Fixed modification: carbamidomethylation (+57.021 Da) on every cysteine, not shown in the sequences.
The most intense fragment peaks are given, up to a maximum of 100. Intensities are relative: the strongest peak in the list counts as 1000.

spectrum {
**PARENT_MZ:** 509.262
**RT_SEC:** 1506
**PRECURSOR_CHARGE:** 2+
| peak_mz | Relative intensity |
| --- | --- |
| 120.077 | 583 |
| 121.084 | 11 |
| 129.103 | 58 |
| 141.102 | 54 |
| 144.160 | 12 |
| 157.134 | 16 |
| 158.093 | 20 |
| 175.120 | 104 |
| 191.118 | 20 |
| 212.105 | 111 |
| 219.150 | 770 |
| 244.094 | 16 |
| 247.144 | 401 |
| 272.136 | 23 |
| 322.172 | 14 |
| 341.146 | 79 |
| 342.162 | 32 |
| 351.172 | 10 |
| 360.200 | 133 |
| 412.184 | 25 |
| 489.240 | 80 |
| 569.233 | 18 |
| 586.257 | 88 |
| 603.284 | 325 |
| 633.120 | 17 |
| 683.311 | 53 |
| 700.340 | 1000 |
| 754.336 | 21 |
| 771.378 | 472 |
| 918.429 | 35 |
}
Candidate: VFAPNEANR
Probability correct: 99%
Elemental formula: C44H68N14O14
Monoisotopic mass: 1016.5039 Da
Cleavages seen: 7 of 8
Source protein: CstA N-terminal domain-containing protein (HMPREF9195_01249, A0AA87NMK2)
Protein positions: 25-33
Neutral mass: 1016.509 Da
Labelled peaks:
| m/z | ion |
|---|---|
| 700.340 | y6 |
| 219.150 | a2 |
| 771.378 | y7 |
| 247.144 | b2 |
| 603.284 | y5 |
| 360.200 | y3 |
| 212.105 | internal PN |
| 175.120 | y1 |
| 586.257 | y5-NH3 |
| 489.240 | y4 |
| 341.146 | internal PNE |
| 683.311 | y6-NH3 |
| 918.429 | y8 |
| 342.162 | y6-NH3++ |
| 412.184 | internal APNE |
| 272.136 | y2-NH3 |
| 754.336 | y7-NH3 |
| 158.093 | y1-NH3 |
| 244.094 | internal NE |

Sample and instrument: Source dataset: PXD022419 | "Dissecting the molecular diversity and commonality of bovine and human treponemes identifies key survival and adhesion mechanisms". Conditions of this sample: material: cell pellet. Protease for the digest: trypsin. Measured on Q Exactive.